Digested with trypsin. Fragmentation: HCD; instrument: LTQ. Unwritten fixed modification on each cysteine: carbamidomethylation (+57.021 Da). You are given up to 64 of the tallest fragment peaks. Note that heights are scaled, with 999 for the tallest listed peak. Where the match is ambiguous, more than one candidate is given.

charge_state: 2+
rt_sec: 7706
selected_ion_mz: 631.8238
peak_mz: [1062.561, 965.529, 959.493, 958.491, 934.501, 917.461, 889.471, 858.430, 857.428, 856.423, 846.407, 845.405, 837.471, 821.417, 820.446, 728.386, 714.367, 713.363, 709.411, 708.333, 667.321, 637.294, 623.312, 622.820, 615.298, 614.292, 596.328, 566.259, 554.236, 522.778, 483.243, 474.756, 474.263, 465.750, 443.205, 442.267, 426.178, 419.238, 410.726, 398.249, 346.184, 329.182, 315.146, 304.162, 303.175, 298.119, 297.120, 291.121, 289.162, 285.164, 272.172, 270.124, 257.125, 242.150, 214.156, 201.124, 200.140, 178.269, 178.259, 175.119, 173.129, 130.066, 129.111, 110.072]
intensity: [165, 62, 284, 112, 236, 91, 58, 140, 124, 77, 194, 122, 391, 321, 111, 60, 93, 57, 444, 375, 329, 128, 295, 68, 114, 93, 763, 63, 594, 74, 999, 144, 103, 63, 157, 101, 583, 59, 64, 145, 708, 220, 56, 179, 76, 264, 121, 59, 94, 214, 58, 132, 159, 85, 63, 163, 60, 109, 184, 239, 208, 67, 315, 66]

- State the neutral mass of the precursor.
  That works out to 1261.633 Da: (m/z − 1.00728) × 2.

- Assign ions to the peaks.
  [(110.07, "H immonium"), (175.12, "y1"), (214.16, "int. QL-CO"), (242.15, "int. QL"), (257.13, "int. QQ"), (270.12, "a2"), (289.16, "y2"), (298.12, "b2"), (315.15, "int. WQ"), (346.18, "y3"), (410.73, "y7-NH3++"), (419.24, "y7++"), (426.18, "b3"), (443.21, "int. WQQ"), (474.76, "y8-NH3++"), (483.24, "y4"), (554.24, "b4"), (596.33, "y5"), (622.82, "prec-H2O++"), (623.31, "prec-NH3++"), (667.32, "b5"), (709.41, "y6"), (820.45, "y7-NH3"), (837.47, "y7"), (889.47, "a7"), (917.46, "b7"), (965.53, "y8")]

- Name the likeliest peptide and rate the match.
  [-17.0265]-QWQQLLHGNR - 0.99
Likely co-fragmented peptide: TVQLIAAFDER/2 at m/z 631.84, with b2 201.12, y2 304.16, b3 329.18, b4 442.27, y4 566.26, y5 637.29, y6 708.33, y7 821.42, y8 934.50, y9 1062.56